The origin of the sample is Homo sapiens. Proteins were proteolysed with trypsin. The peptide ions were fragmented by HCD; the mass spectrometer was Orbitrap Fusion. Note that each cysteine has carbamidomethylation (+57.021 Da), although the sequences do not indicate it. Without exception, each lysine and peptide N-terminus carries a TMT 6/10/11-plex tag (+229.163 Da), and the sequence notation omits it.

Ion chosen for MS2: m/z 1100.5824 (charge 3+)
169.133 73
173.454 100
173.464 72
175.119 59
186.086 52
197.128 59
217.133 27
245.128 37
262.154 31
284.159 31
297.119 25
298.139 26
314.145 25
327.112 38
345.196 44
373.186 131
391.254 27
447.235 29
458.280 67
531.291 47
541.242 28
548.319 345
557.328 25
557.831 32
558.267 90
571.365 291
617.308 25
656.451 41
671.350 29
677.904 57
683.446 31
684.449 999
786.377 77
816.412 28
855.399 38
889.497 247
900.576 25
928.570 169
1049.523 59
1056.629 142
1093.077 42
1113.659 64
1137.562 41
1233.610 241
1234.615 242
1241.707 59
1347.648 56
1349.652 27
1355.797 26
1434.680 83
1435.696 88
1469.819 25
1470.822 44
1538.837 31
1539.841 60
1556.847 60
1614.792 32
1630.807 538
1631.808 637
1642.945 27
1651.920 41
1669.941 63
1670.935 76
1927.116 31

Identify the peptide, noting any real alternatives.
DILLPFQGQLDSIPVSNPSCPMIPLYR 99%

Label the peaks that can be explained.
169.133 = int PV-CO, 175.119 = y(1)+, 186.086 = int QG, 197.128 = int PV, 217.133 = int PF-CO, 245.128 = int PF, 284.159 = int PVS, 314.145 = int QGQ, 345.196 = b(1)+, 373.186 = int PFQ, 458.280 = b(2)+, 531.291 = y(4)-NH3+, 548.319 = y(4)+, 558.267 = int PFQGQ, 571.365 = b(3)+, 617.308 = y(10)++, 656.451 = a(4)+, 671.350 = int PFQGQL, 684.449 = b(4)+, 889.497 = y(7)+, 900.576 = a(6)+, 928.570 = b(6)+, 1049.523 = y(8)+, 1056.629 = b(7)+, 1113.659 = b(8)+, 1233.610 = y(10)+, 1234.615 = y(10)+ M+1, 1241.707 = b(9)+, 1347.648 = y(11)+, 1434.680 = y(12)+, 1469.819 = b(11)+, 1470.822 = b(11)+ M+1, 1538.837 = b(12)-H2O+, 1556.847 = b(12)+, 1630.807 = y(14)+, 1631.808 = y(14)+ M+1, 1651.920 = b(13)-H2O+, 1669.941 = b(13)+, 1670.935 = b(13)+ M+1

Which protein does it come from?
Carboxypeptidase M (CPM, P14384), residues 391 to 417.

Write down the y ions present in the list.
y1, y4, y7, y8, y10, y11, y12 and y14.

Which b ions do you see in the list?
b1, b2, b3, b4, b6, b7, b8, b9, b11, b12 and b13.